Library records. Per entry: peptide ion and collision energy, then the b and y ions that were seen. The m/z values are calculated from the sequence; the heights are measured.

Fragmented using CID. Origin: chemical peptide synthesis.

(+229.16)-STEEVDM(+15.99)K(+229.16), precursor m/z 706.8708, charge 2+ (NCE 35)
    317.202 | 2.00% = b1
    376.276 | 5.00% = y1
    418.250 | 3.00% = b2
    523.311 | 48.00% = y2
    547.292 | 13.00% = b3
    548.773 | 3.00% = y7^2+
    638.338 | 6.00% = y3
    676.335 | 37.99% = b4
    737.406 | 6.00% = y4
    775.404 | 8.00% = b5
    866.449 | 9.00% = y5
    890.430 | 100.00% = b6
    995.492 | 3.00% = y6
    1037.466 | 2.00% = b7
    1096.539 | 4.00% = y7

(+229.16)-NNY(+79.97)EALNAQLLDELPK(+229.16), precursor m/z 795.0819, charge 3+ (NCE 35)
    344.213 | 2.00% = b1
    358.231 | 4.00% = y4^2+
    376.276 | 17.00% = y1
    458.256 | 3.00% = b2
    472.287 | 8.00% = y6^2+
    473.328 | 100.00% = y2
    528.829 | 3.00% = y7^2+
    586.413 | 15.00% = y3
    592.858 | 3.00% = y8^2+
    628.377 | 5.00% = y9^2+
    685.398 | 6.00% = y10^2+
    701.286 | 5.00% = b3
    715.455 | 10.00% = y4
    741.940 | 10.00% = y11^2+
    830.482 | 13.00% = y5
    841.980 | 3.00% = y13^2+
    901.365 | 8.00% = b5
    943.566 | 6.00% = y6
    963.495 | 3.00% = y14^2+
    1014.450 | 16.00% = b6
    1020.516 | 7.00% = y15^2+
    1056.650 | 3.00% = y7
    1128.492 | 7.00% = b7
    1199.530 | 6.00% = b8
    1327.588 | 4.00% = b9
    1440.672 | 3.00% = b10
    1553.756 | 2.00% = b11

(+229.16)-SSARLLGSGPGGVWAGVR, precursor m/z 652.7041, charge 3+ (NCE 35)
    274.187 | 1.00% = y2
    316.190 | 17.00% = b4^2+
    317.202 | 5.00% = b1
    331.209 | 4.00% = y3
    344.200 | 2.00% = y6^2+
    372.711 | 3.00% = y7^2+
    402.246 | 8.00% = y4
    404.234 | 4.00% = b2
    429.274 | 6.00% = b6^2+
    449.748 | 16.00% = y9^2+
    457.785 | 6.00% = b7^2+
    475.271 | 5.00% = b3
    478.259 | 9.00% = y10^2+
    501.301 | 8.00% = b8^2+
    521.775 | 2.00% = y11^2+
    529.811 | 47.00% = b9^2+
    550.286 | 4.00% = y12^2+
    578.338 | 9.00% = b10^2+
    588.325 | 28.00% = y5
    606.828 | 8.00% = y13^2+
    631.372 | 31.01% = b4
    635.359 | 33.01% = b12^2+
    663.370 | 1.00% = y14^2+
    684.893 | 68.02% = b13^2+
    687.394 | 8.00% = y6
    741.420 | 4.00% = y15^2+
    744.457 | 16.00% = b5
    776.939 | 11.00% = y16^2+
    777.933 | 41.99% = b14^2+
    801.437 | 14.00% = y8
    813.452 | 48.00% = b15^2+
    820.455 | 16.00% = y17^2+
    841.962 | 100.00% = b16^2+
    857.541 | 3.00% = b6
    891.497 | 43.99% = b17^2+
    898.489 | 35.01% = y9
    914.562 | 6.00% = b7
    955.511 | 16.00% = y10
    1001.594 | 2.00% = b8
    1042.543 | 8.00% = y11
    1058.616 | 4.00% = b9
    1099.564 | 15.00% = y12
    1212.690 | 4.00% = b11
    1325.732 | 5.00% = y14
    1368.780 | 2.00% = b13
    1625.896 | 1.00% = b15

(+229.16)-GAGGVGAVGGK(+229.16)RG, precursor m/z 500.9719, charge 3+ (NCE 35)
    287.192 | 10.53% = b1
    352.224 | 15.78% = y5^2+
    358.229 | 10.53% = b2
    401.758 | 15.78% = y6^2+
    415.250 | 10.53% = b3
    437.277 | 10.53% = y7^2+
    465.788 | 26.32% = y8^2+
    472.272 | 52.64% = b4
    515.322 | 5.26% = y9^2+
    543.833 | 21.06% = y10^2+
    571.340 | 21.06% = b5
    572.343 | 63.13% = y11^2+
    607.862 | 26.32% = y12^2+
    628.362 | 84.23% = b6
    635.388 | 15.78% = b11^2+
    646.420 | 5.26% = y4
    699.399 | 100.00% = b7
    703.441 | 26.32% = y5
    798.467 | 15.78% = b8
    802.510 | 10.53% = y6
    855.489 | 5.26% = b9
    930.568 | 15.78% = y8

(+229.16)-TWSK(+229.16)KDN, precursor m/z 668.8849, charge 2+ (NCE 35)
    248.088 | 1.28% = y2
    376.183 | 51.27% = y3
    481.297 | 3.85% = b4^2+
    503.780 | 2.56% = y6^2+
    517.297 | 2.56% = b2
    545.345 | 3.85% = b5^2+
    602.858 | 37.18% = b6^2+
    604.329 | 100.00% = b3
    733.441 | 28.20% = y4
    961.587 | 28.20% = b4
    1089.682 | 1.28% = b5

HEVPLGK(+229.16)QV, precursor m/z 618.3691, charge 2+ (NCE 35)
    267.109 | 26.00% = b2
    330.716 | 2.00% = y4^2+
    366.177 | 33.01% = b3
    387.258 | 1.00% = y5^2+
    435.784 | 16.00% = y6^2+
    463.230 | 1.00% = b4
    485.318 | 17.00% = y7^2+
    495.800 | 7.00% = b7^2+
    549.840 | 3.00% = y8^2+
    559.830 | 30.00% = b8^2+
    576.314 | 6.00% = b5
    603.403 | 8.00% = y3
    633.336 | 1.00% = b6
    660.424 | 6.00% = y4
    773.508 | 2.00% = y5
    870.561 | 100.00% = y6
    969.629 | 27.00% = y7
    990.593 | 2.00% = b7
    1098.672 | 3.00% = y8

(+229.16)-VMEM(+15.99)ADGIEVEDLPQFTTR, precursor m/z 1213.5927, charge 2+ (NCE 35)
    377.214 | 1.00% = y3
    460.279 | 4.00% = b2
    524.283 | 2.00% = y4
    589.322 | 12.00% = b3
    736.357 | 3.00% = b4
    749.394 | 27.00% = y6
    807.394 | 3.00% = b5
    845.918 | 3.00% = y15^2+
    862.478 | 100.00% = y7
    922.421 | 30.00% = b6
    977.505 | 12.00% = y8
    979.443 | 4.00% = b7
    1092.527 | 10.00% = b8
    1106.548 | 10.00% = y9
    1221.569 | 3.00% = b9
    1320.638 | 5.00% = b10
    1334.659 | 14.00% = y11
    1447.743 | 3.00% = y12
    1449.680 | 5.00% = b11
    1504.764 | 60.99% = y13
    1564.707 | 31.01% = b12
    1619.791 | 6.00% = y14
    1677.791 | 10.00% = b13
    1690.828 | 5.00% = y15
    1774.844 | 3.00% = b14
    1837.864 | 2.00% = y16
    1902.903 | 2.00% = b15
    1966.906 | 1.00% = y17

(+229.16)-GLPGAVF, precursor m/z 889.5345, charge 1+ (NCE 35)
    287.192 | 13.00% = b1
    400.276 | 64.99% = b2
    490.266 | 15.00% = y5
    497.328 | 3.00% = b3
    554.350 | 15.00% = b4
    603.350 | 5.00% = y6
    625.387 | 75.00% = b5
    724.456 | 100.00% = b6

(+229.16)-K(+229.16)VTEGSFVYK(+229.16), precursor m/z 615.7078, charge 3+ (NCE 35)
    294.218 | 10.00% = b1^2+
    343.752 | 9.00% = b2^2+
    376.276 | 26.00% = y1
    393.242 | 1.00% = y4^2+
    394.276 | 18.01% = b3^2+
    436.758 | 4.00% = y5^2+
    458.797 | 39.99% = b4^2+
    465.268 | 1.00% = y6^2+
    487.308 | 31.01% = b5^2+
    530.824 | 64.01% = b6^2+
    539.339 | 98.00% = y2
    587.428 | 5.00% = b1
    604.358 | 56.01% = b7^2+
    638.407 | 45.00% = y3
    653.892 | 100.00% = b8^2+
    686.497 | 3.00% = b2
    735.424 | 20.00% = b9^2+
    785.476 | 18.99% = y4
    787.544 | 4.00% = b3
    872.508 | 9.00% = y5
    916.587 | 3.00% = b4
    929.529 | 25.00% = y6
    973.608 | 3.00% = b5
    1058.572 | 5.00% = y7
    1060.640 | 5.00% = b6
    1159.620 | 6.00% = y8
    1207.709 | 5.00% = b7
    1258.688 | 4.00% = y9
    1306.777 | 4.00% = b8
    1469.840 | 1.00% = b9